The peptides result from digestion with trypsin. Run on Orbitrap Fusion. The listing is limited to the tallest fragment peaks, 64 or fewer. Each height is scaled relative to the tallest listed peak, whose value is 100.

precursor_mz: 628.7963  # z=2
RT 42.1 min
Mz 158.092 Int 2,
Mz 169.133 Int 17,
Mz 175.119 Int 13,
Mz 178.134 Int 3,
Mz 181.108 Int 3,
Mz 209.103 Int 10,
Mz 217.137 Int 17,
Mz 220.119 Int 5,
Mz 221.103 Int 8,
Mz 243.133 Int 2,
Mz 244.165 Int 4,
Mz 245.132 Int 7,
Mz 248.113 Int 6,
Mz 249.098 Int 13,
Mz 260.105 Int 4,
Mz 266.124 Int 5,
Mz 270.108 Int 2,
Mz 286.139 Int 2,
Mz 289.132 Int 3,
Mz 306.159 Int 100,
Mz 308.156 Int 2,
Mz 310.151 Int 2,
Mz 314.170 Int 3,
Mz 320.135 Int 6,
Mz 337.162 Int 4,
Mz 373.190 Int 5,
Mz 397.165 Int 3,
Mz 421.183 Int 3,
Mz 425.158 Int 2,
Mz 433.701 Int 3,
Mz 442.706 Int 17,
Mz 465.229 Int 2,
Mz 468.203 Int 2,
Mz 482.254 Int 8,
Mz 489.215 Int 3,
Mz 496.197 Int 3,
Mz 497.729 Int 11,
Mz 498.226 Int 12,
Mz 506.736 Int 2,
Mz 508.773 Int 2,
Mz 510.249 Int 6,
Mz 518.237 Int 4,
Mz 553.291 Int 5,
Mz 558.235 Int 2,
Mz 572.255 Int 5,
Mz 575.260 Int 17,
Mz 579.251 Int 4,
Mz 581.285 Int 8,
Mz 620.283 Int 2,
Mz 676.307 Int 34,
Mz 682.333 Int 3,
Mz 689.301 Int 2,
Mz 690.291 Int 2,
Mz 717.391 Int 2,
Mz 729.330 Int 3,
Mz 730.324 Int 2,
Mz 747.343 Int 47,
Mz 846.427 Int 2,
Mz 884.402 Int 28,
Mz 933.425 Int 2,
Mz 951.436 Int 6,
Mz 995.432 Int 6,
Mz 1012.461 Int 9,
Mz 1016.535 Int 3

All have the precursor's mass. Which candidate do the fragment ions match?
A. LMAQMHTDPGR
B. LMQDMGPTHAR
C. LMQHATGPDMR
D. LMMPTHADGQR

Answer: C
Number of matched b and y ions: 7 for A, 8 for B, 18 for C and 5 for D.

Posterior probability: 99%
Interpreted peaks:
mz,ion
158.09,y1-17
175.12,y1
181.11,HA-28 internal
209.10,HA internal
217.14,a2
245.13,b2
260.11,MQ internal
266.12,QH internal
270.11,GPD internal
289.13,y2-17
306.16,y2
310.15,HAT internal
337.16,QHA internal
373.19,b3
397.17,MQH internal
421.18,y3
433.70,y8-18^2+
442.71,y8^2+
468.20,MQHA internal
482.25,a4
497.73,y9-18^2+
498.23,y9-17^2+
506.74,y9^2+
510.25,b4
518.24,y4
553.29,a5
558.24,y5-17
572.26,y10^2+
575.26,y5
581.29,b5
620.28,parent-17^2+
676.31,y6
682.33,b6
729.33,y7-18
730.32,y7-17
747.34,y7
884.40,y8
933.43,b9-18
951.44,b9
995.43,y9-17
1012.46,y9